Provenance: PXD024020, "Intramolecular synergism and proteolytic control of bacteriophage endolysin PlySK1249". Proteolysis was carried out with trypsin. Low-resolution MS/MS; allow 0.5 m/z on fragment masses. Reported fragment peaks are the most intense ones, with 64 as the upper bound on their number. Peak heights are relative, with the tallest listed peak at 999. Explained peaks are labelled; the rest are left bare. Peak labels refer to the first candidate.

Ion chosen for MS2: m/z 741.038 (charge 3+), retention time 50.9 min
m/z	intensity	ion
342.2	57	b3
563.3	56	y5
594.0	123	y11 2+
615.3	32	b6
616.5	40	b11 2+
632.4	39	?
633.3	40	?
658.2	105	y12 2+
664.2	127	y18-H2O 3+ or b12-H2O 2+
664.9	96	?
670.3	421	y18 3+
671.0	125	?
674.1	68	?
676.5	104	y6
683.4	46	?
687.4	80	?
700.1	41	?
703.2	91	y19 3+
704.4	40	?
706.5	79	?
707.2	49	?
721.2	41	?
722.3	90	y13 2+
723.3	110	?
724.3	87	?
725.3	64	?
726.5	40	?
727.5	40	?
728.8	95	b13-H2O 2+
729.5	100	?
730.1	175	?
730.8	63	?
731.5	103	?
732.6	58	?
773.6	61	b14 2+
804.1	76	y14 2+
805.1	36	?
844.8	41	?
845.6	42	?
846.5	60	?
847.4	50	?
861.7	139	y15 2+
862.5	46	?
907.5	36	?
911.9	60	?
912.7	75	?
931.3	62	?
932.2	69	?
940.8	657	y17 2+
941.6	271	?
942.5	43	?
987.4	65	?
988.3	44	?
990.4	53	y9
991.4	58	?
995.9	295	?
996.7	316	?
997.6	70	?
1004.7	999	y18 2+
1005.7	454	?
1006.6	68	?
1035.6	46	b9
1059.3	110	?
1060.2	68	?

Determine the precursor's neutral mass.
(m/z − 1.00728) × 3 = 2220.092 Da.

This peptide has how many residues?
Its length is 20 residues.

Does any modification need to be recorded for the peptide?
Negative.

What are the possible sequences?
NVQGTDYEKPVNEAITSVEK
Reliability: high
Not ruled out: nothing close

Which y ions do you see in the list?
y5, y6, y9, y11, y12, y13, y14, y15, y17, y18 and y19.

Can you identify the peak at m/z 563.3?
Peak at m/z 563.3, assigned y5: the last 5 residues (TSVEK), charge 1+.

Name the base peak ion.
m/z 1004.7, ion y18 2+, the last 18 residues (QGTDYEKPVNEAITSVEK), charge 2+.